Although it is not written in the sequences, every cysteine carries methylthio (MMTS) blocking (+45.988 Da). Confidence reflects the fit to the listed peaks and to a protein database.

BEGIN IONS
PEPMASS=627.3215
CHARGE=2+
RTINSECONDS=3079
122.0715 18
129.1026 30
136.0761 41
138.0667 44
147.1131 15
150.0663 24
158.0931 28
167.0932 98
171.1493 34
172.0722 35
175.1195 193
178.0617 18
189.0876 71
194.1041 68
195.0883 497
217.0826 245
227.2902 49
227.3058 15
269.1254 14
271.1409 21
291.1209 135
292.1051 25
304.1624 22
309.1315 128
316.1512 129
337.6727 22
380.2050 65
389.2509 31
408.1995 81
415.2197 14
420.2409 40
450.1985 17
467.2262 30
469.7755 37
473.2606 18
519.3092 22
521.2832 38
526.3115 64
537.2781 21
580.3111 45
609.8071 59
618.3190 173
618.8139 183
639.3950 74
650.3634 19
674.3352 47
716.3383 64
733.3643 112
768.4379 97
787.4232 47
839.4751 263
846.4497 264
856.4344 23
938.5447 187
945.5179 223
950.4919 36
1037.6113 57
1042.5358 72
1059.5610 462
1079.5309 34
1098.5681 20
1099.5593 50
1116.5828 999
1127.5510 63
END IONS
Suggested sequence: HGNVLH[+15.9949]LYER (confidence 75%)
Ions assigned:
175.1195 y1
304.1624 y2
467.2262 y3
580.3111 y4
733.3643 y5
846.4497 y6
945.5179 y7
473.2606 y7^2+
1059.5610 y8
1116.5828 y9
195.0883 b2
309.1315 b3
408.1995 b4
521.2832 b5
674.3352 b6
337.6727 b6^2+
787.4232 b7
950.4919 b8
1079.5309 b9
158.0931 y1-NH3
450.1985 y3-NH3
716.3383 y5-NH3
415.2197 y6-NH3^2+
1042.5358 y8-NH3
1098.5681 y9-H2O
1099.5593 y9-NH3
291.1209 b3-H2O
292.1051 b3-NH3
167.0932 a2
380.2050 a4
618.3190 prec-H2O^2+
618.8139 prec-NH3^2+
172.0722 internal GN
271.1409 internal GNV
136.0761 imm(Y)

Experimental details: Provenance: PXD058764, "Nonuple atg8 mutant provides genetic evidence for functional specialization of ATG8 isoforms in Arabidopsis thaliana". Species sampled: Arabidopsis thaliana. Experimental condition: strain: Col-0; material: seedlings, 7-day-old; extract: streptavidin pull-down of biotinylated proteins, on-bead trypsin digest. The protease used was trypsin. The mass spectrometer used was Orbitrap Exploris 480, with HCD as the fragmentation method.